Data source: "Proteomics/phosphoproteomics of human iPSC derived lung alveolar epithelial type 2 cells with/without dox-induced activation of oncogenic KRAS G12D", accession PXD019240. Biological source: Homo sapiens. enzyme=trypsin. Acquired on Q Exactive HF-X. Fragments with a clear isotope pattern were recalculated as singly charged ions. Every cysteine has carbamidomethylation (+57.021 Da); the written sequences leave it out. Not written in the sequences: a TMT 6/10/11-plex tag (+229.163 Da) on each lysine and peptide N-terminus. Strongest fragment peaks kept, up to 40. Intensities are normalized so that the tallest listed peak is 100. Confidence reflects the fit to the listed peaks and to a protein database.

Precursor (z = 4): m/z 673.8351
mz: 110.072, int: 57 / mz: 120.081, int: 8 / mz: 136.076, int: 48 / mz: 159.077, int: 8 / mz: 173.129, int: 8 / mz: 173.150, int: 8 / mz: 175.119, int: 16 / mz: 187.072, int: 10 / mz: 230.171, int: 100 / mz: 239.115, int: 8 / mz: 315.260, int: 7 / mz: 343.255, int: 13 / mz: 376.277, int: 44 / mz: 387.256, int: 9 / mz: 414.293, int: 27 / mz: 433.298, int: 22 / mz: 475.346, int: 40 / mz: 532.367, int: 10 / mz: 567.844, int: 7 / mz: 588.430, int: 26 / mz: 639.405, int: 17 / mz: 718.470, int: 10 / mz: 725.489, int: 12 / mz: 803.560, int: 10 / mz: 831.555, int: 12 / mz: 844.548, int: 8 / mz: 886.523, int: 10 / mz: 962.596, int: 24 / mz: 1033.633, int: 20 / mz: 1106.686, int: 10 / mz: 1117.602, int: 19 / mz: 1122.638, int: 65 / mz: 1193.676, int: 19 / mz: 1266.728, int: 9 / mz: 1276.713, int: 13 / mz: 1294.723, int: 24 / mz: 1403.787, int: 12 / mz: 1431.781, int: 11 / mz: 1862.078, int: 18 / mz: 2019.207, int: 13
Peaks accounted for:
  120.081 F immonium
  136.076 Y immonium
  175.119 y1
  230.171 intact tag
  315.260 a1
  343.255 b1
  414.293 b2
  639.405 b4
  1117.602 y7
Match: IAPQYYDM(+15.99)SNFPQCEAKR
Confidence in the match: 90%
Modified residues: oxidation on M8
Molecular formula: C113[13C]8H184N28[15N]2O35S2
Calculated monoisotopic mass: 2691.3191 Da
Precursor mass error: -2.9 ppm
Cleavages seen: 5 of 17
Source protein: ATP-dependent RNA helicase DHX15 (DHX15, O43143)
Protein positions: 761-778
Observed mass: 2691.311 Da